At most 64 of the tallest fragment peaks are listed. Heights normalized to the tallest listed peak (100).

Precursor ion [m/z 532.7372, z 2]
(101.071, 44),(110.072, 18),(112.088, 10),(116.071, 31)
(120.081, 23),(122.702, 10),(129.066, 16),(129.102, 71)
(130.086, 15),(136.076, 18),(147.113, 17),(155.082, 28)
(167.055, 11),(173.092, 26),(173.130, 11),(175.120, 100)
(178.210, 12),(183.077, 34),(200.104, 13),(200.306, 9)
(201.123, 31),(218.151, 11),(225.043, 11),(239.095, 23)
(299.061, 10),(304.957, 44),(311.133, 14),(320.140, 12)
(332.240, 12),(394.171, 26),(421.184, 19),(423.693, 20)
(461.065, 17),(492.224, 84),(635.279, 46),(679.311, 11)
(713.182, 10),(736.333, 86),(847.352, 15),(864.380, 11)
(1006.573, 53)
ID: EAQTE[Methyl]AMDR
Chance of being right: 90%
Modified residues: methylation on E5
Molecular formula: C41H69N13O18S
Precursor mass error: -0.5 ppm
Share of listed intensity explained: 48%
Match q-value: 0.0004
Protein match: Putative formate dehydrogenase YrhE (yrhE, Q795Y4)
Ions assigned: immonium Q 101.07, immonium R-NH3 112.09, a2 173.09, y1 175.12, b2-H2O 183.08, internal AQ 200.10, b3-H2O 311.13, y3 421.18, y7-H2O²⁺ 423.69, y4 492.22, y5 635.28, y6 736.33, y7-NH3 847.35, y7 864.38

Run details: The sample comes from Bacillus subtilis subsp. subtilis str. 168. Recorded for this sample: strain: 168. Peptides were generated by digestion with trypsin. Acquired on Q Exactive.